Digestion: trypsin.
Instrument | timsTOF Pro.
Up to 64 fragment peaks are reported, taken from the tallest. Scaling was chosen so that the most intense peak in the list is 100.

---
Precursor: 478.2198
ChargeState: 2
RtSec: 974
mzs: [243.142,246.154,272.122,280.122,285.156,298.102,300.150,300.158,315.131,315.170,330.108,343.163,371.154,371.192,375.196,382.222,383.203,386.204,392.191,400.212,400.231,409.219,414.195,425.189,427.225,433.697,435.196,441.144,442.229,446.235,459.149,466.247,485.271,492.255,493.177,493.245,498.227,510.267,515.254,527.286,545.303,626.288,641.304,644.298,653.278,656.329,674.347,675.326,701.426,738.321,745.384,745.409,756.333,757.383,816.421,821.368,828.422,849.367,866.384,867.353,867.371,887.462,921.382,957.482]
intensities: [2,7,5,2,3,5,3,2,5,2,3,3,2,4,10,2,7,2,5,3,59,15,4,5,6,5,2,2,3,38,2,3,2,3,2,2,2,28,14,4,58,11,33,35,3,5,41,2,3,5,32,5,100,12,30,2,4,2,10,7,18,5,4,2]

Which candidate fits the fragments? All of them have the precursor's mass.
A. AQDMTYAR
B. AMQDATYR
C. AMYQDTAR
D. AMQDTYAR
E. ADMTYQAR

Answer: A
Matched b and y ions: 6 for A, 1 for B, 1 for C, 3 for D and 1 for E.

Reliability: confident, 99%
Explained peaks: 246.154: y2+, 298.102: b3-NH3+, 315.131: b3+, 392.191: y3-NH3+, 409.219: y3+, 433.697: y7-H2O++, 492.255: y4-H2O+, 493.245: y4-NH3+, 510.267: y4+, 641.304: y5+, 738.321: y6-H2O+, 756.333: y6+, 866.384: y7-H2O+, 867.371: y7-NH3+